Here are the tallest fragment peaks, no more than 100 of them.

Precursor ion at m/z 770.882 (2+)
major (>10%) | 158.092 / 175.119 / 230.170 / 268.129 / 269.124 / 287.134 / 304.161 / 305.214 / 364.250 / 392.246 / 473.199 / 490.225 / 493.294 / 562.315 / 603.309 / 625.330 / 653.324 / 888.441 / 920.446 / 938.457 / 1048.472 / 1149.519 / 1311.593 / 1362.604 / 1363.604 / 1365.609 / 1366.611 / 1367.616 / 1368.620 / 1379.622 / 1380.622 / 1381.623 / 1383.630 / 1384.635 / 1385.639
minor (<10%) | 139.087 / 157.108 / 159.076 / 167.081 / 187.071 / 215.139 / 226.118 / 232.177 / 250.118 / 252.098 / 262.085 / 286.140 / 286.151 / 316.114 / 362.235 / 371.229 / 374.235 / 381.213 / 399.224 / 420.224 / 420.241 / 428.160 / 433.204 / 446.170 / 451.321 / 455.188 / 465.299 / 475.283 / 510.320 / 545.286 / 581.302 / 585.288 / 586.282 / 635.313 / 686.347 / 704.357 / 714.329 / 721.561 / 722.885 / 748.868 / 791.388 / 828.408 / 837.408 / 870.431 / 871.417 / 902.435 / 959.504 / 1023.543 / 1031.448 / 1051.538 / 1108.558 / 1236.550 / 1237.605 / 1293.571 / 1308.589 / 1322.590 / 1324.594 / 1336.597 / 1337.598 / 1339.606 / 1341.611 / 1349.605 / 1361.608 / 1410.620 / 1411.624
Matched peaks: 175.119 = y1 +R; 304.161 = y2 +E; 433.204 = y3 +E; 490.225 = y4 +G; 603.309 = y5 +L; 704.357 = y6 +T; 791.388 = y7 +S; 888.441 = y8 +P; 1048.472 = y9 +C[Carbamidomethyl]; 1149.519 = y10 +T; 392.246 = b1 +[TMTpro]-S; 493.294 = b2 +T; 653.324 = b3 +C[Carbamidomethyl]; 837.408 = b5 +PS; 938.457 = b6 +T; 1051.538 = b7 +L; 1108.558 = b8 +G; 1237.605 = b9 +E; 157.108 = y1-H2O; 158.092 = y1-NH3; 286.151 = y2-H2O; 287.134 = y2-NH3; 473.199 = y4-NH3; 586.282 = y5-NH3; 686.347 = y6-H2O; 870.431 = y8-H2O; 871.417 = y8-NH3; 1031.448 = y9-NH3; 475.283 = b2-H2O; 635.313 = b3-H2O; 920.446 = b6-H2O; 364.250 = a1; 465.299 = a2; 625.330 = a3; 1023.543 = a7; 159.076 = internal-GE-CO; 187.071 = internal-GE; 215.139 = internal-TL; 262.085 = internal-TC[Carbamidomethyl]; 268.129 = internal-PST-H2O; 286.140 = internal-PST; 316.114 = internal-GEE; 399.224 = internal-PSTL; 446.170 = internal-TC[Carbamidomethyl]PS; 585.288 = internal-PSTLGE; 305.214 = tag ion
Peptide: [TMTpro]-STC[Carbamidomethyl]PSTLGEER
Est. probability: 99%
Modified residues: a TMTpro tag on the N-terminus and carbamidomethylation on C3
Elemental formula: C56[13C]7H106N16[15N]2O24S
Calculated mass: 1539.7524 Da
Share of listed intensity explained: 46%
Backbone bonds with an ion: 10 of 10
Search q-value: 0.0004
Neutral mass: 1539.749 Da

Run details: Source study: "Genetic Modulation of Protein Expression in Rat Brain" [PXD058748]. Biological source: Rattus norvegicus. Recorded for this sample: material: whole brain. Digestion: trypsin. Spectra from Orbitrap Fusion, fragmentation method HCD.